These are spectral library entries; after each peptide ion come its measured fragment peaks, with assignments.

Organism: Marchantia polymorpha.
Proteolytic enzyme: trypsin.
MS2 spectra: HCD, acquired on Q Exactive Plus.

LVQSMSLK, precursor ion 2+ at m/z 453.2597
(101.071,12) <Q immonium>;(102.055,20)
(104.053,20) <M immonium>;(110.071,34)
(120.080,17);(129.102,26) <y1-H2O>
(130.050,13);(130.086,11) <y1-NH3>
(133.043,22);(136.075,38)
(138.055,6);(141.102,14)
(143.118,9);(147.113,20) <y1>
(148.060,16);(157.133,8)
(161.037,6);(166.061,7)
(166.086,15);(169.096,10)
(171.113,7);(173.128,7)
(175.119,24);(185.164,100) <a2>
(187.090,9);(201.123,9)
(213.160,22) <b2>;(215.085,25)
(217.118,7);(223.155,6)
(232.111,70);(234.106,7)
(244.165,9);(251.150,34)
(260.106,12);(260.195,6) <y2>
(263.085,15);(269.106,8)
(271.172,8);(272.171,27)
(338.180,12) <y6-H2O++>;(347.230,9) <y3>
(350.218,7);(370.156,8)
(379.161,8);(382.191,12)
(385.132,11);(497.218,8)
(498.220,14);(511.251,6)
(532.189,10);(540.334,6)
(565.301,17) <y5>;(597.270,7)
(629.359,7);(644.268,9)
(645.274,13);(655.432,8)
(656.439,11);(662.322,9)
(675.344,12) <y6-H2O>;(676.334,26) <y6-NH3>
(693.359,58) <y6>;(792.427,16) <y7>
Match probability: 99%

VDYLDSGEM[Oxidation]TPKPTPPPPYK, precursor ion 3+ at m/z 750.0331
(129.102,25) <y1-H2O>;(130.086,10) <y1-NH3>
(136.075,100) <Y immonium>;(136.085,9)
(147.112,23) <y1>;(169.096,12)
(175.119,15);(179.084,12)
(183.112,18);(187.107,13) <a2>
(198.087,16);(200.139,19)
(211.075,27);(211.107,20)
(215.102,20) <b2>;(226.118,10)
(228.101,53);(228.134,54)
(248.159,10);(249.159,23)
(270.181,13);(290.115,17)
(378.166,25) <b3>;(389.185,15)
(391.162,26);(392.175,9)
(483.222,17);(505.191,13)
(540.265,13);(579.742,9)
(626.417,9);(698.387,12) <y6>
(717.351,12);(717.848,13)
(740.371,14);(740.853,11)
(752.345,75);(776.399,17)
(777.400,34);(778.397,42) <y14++>
(821.903,22) <y15++>;(831.416,11)
(847.416,19);(853.391,72)
(879.426,70) <y16++>;(896.479,11) <y8>
(903.953,12);(906.434,16)
(907.438,17);(935.968,27) <y17++>
(1006.565,23) <y9-H2O>;(1016.457,49)
(1017.986,15);(1066.979,10)
(1075.006,9) <y19++>;(1075.479,9)
(1091.503,18);(1108.507,15)
(1109.506,31);(1121.621,12) <y10>
(1158.467,28);(1208.566,10)
(1271.555,24);(1272.539,13)
Match probability: 99%

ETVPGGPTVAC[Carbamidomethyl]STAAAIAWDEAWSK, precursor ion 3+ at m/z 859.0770
(129.102,14) <y1-H2O>;(147.112,20) <y1>
(157.133,11) <internal AI-CO>;(159.090,29) <W immonium>
(185.127,12) <internal AI>;(213.085,61) <b2-H2O>
(215.101,19);(231.096,25) <b2>
(234.143,37) <y2>;(243.132,15)
(244.163,15);(256.163,11) <internal AAI>
(294.142,14);(296.159,13)
(312.153,66) <b3-H2O>;(314.169,50)
(330.163,28) <b3>;(345.211,16)
(367.195,12);(385.206,39)
(420.222,36) <y3>;(421.168,13)
(427.251,14);(491.228,18)
(491.255,25) <y4>;(491.724,11)
(498.289,31);(509.270,20) <internal PGGPTV>
(520.234,17);(535.749,23)
(541.256,11) <b6>;(580.306,19)
(620.291,30) <y5>;(655.803,28)
(700.327,13);(702.413,15)
(735.323,33) <y6>;(736.336,15)
(820.408,13) <b9-H2O>;(838.428,16) <b9>
(910.404,13) <y17-NH3++>;(921.403,93) <y7>
(928.537,16);(932.492,13)
(981.431,23);(992.440,100) <y8>
(1019.538,17);(1057.547,12)
(1070.491,25);(1071.478,13)
(1098.651,18);(1105.521,48) <y9>
(1106.553,61);(1123.526,21) <y22++>
(1141.526,29);(1142.506,12)
(1176.559,35) <y10>;(1219.645,42)
(1247.606,28) <y11>;(1291.665,17)
(1318.627,12) <y12>;(1332.713,13)
(1404.731,12);(1470.642,12)
Match probability: 99%

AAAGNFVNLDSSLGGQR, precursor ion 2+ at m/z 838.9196
(115.087,8) <a2>;(120.081,16) <F immonium>
(136.076,8);(143.081,16) <b2>
(147.113,11);(169.097,9)
(171.149,26);(173.092,8)
(175.119,25) <y1>;(186.087,27) <internal GQ>
(199.144,23);(214.119,9) <b3>
(228.134,7) <internal NL>;(235.107,31)
(243.109,14) <internal AGN>;(257.124,13)
(263.101,8);(270.180,18)
(285.119,10);(286.176,12)
(319.139,11) <internal GNF>;(340.160,9)
(368.156,22) <b5-NH3>;(384.187,8)
(385.181,9) <b5>;(417.220,22) <y4>
(487.230,11);(515.221,23) <b6-NH3>
(530.303,9) <y5>;(532.248,14) <b6>
(586.295,9);(614.290,8) <b7-NH3>
(617.332,8) <y6>;(631.318,7) <b7>
(701.351,8);(704.367,33) <y7>
(710.359,26);(739.481,27)
(763.346,10);(819.395,47) <y8>
(830.410,8) <prec-NH3++>;(853.521,9)
(854.524,13);(929.440,13)
(932.479,27) <y9>;(981.584,19)
(1046.521,100) <y10>;(1051.500,10)
(1052.603,7);(1053.618,9)
(1105.525,9);(1123.659,15)
(1124.657,20);(1145.587,58) <y11>
(1148.547,9);(1176.562,16)
(1191.529,43);(1192.530,45)
(1275.640,11) <y12-NH3>;(1277.572,11)
(1292.655,25) <y12>;(1321.801,11)
(1322.804,16);(1419.706,20)
Match probability: 99%